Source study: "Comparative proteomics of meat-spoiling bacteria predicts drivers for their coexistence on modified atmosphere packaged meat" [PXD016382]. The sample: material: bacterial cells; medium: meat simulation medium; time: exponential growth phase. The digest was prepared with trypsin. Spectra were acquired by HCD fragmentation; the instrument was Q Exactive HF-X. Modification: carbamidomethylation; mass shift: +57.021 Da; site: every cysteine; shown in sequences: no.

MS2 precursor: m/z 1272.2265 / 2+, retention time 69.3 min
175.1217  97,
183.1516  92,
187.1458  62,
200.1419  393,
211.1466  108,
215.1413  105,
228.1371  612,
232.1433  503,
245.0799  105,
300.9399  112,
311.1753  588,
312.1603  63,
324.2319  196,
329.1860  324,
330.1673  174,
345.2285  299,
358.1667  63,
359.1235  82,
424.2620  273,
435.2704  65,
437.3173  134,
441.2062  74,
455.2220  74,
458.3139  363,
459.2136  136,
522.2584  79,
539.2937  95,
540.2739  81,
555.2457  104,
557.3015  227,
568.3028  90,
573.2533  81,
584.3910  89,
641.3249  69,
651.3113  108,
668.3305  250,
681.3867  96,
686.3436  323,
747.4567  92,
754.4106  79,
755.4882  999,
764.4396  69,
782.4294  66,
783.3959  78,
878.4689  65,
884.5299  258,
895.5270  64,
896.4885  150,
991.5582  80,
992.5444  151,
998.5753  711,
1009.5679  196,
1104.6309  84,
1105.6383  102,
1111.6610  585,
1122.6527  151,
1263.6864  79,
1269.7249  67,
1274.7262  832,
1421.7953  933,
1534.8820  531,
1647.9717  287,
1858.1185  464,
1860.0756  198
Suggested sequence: NLTLDEPILLFYINEPSIIIGR, 0.99
Mods: none
Formula: C119H191N27O34
Calculated mass: 2542.4047 Da
Intensity explained: 88%
Species: Carnobacterium maltaromaticum
Measured neutral mass: 2542.438 Da
Order taken from the database: N1-L2, L4-D5, P16-I18
Annotation:
  175.1217 y1
  183.1516 int(PI-CO)
  187.1458 int(LT-CO)
  200.1419 a2
  211.1466 int(PI)
  215.1413 int(LT)
  228.1371 b2
  232.1433 y2
  245.0799 int(DE)
  311.1753 b3-H2O
  312.1603 b3-NH3
  324.2319 int(PIL)
  329.1860 b3
  330.1673 int(TLD)
  345.2285 y3
  358.1667 int(LDE)
  424.2620 b4-H2O
  437.3173 int(PILL)
  455.2220 int(LDEP)
  458.3139 y4
  459.2136 int(TLDE)
  539.2937 b5-H2O
  540.2739 b5-NH3
  557.3015 b5
  584.3910 int(PILLF)
  668.3305 b6-H2O
  686.3436 b6
  747.4567 int(PILLFY)
  755.4882 y7
  783.3959 b7
  878.4689 b8-H2O
  884.5299 y8
  896.4885 b8
  991.5582 b9-H2O
  992.5444 b9-NH3
  998.5753 y9
  1009.5679 b9
  1111.6610 y10
  1122.6527 b10
  1269.7249 b11
  1274.7262 y11
  1421.7953 y12
  1534.8820 y13
  1647.9717 y14
  1858.1185 y16